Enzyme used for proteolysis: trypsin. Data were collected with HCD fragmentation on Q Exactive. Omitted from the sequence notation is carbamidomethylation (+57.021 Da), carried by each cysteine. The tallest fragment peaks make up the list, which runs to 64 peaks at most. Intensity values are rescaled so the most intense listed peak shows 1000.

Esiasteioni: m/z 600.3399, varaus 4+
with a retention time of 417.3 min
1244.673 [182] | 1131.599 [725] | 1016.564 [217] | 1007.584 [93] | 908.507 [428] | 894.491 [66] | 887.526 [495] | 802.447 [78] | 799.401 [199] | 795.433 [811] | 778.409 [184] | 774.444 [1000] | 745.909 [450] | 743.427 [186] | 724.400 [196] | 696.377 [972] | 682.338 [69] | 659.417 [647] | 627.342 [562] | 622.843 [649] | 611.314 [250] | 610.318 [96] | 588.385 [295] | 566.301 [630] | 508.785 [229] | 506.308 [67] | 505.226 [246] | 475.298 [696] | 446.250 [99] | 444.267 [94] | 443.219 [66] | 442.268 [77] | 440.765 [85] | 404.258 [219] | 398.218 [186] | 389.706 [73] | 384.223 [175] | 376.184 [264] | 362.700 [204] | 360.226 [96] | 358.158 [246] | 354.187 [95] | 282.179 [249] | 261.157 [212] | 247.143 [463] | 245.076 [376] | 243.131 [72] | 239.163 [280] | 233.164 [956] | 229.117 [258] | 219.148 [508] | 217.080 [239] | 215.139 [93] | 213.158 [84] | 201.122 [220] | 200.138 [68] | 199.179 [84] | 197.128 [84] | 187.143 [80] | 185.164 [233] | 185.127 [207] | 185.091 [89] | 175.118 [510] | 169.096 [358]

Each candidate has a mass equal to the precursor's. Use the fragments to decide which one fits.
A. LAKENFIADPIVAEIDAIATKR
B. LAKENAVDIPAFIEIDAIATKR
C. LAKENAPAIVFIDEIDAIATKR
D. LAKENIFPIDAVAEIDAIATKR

Choice C (LAKENAPAIVFIDEIDAIATKR).

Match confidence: very strong, 99%
Fragment assignments: y1 at 175.12; y3 at 404.26; y4 at 475.30; y5 at 588.39; y6 at 659.42; y7 at 774.44; y8 at 887.53; y8++ at 444.27; y9 at 1016.56; y9++ at 508.79; y10 at 1131.60; y10++ at 566.30; y11 at 1244.67; y11++ at 622.84; y12++ at 696.38; y13++ at 745.91; y14++ at 802.45; b2 at 185.13; b4 at 442.27; b6 at 627.34; b7 at 724.40; b7++ at 362.70; b8 at 795.43; b8++ at 398.22; b9 at 908.51; b10 at 1007.58; b6-NH3 at 610.32; b7-NH3++ at 354.19; b8-NH3 at 778.41; b8-NH3++ at 389.71; b9-NH3++ at 446.25; AP internal at 169.10; IV-CO internal at 185.16; AK internal at 200.14; ID-CO internal at 201.12; IV internal at 213.16; EI-CO internal at 215.14; DE-CO internal at 217.08; VF-CO internal at 219.15; ID internal at 229.12; FI-CO internal at 233.16; EI internal at 243.13; DE internal at 245.08; VF internal at 247.14; FI internal at 261.16; PAI internal at 282.18; IDE internal at 358.16; IVF internal at 360.23; FID internal at 376.18; AKEN internal at 443.22; FIDE internal at 505.23